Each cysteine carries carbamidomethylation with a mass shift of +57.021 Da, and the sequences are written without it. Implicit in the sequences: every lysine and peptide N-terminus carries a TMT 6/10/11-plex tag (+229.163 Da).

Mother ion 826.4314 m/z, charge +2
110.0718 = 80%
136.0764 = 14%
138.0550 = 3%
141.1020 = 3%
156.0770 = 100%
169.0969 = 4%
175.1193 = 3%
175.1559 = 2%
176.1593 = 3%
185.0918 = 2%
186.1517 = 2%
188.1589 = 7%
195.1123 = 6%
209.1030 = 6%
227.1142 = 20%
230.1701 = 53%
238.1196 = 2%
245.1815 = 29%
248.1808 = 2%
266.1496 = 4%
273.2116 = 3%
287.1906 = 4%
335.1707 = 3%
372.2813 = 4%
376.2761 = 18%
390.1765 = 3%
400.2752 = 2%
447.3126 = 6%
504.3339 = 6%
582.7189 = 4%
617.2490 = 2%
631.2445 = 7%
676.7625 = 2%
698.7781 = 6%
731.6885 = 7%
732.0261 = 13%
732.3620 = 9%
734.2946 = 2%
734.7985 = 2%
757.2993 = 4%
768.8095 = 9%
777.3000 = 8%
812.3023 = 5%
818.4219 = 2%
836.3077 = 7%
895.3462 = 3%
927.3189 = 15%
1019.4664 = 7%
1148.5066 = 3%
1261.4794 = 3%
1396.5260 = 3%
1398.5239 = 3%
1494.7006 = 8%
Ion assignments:
| m/z | ion |
|---|---|
| 376.2761 | y1 +K |
| 504.3339 | y2 +Q |
| 287.1906 | b1 +G |
| 400.2752 | b2 +L |
| 1019.4664 | b7 |
| 1148.5066 | b8 +E |
| 372.2813 | a2 |
| 230.1701 | whole tag |
Best match: GLACEQMEQK
Estimated confidence: probable, 90%
PTMs: only the fixed ones
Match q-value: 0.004
Source protein: MACPF domain-containing protein (C8A, A0ABI8A625)
Position in protein: 531-540
Species: Felis catus
Observed mass: 1650.848 Da
Stretches of unproven order: A3-M7

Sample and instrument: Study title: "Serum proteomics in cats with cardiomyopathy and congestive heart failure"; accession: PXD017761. Sample species: Felis catus. Experimental condition: material: serum. Enzyme: trypsin. Note that the instrument was Q Exactive.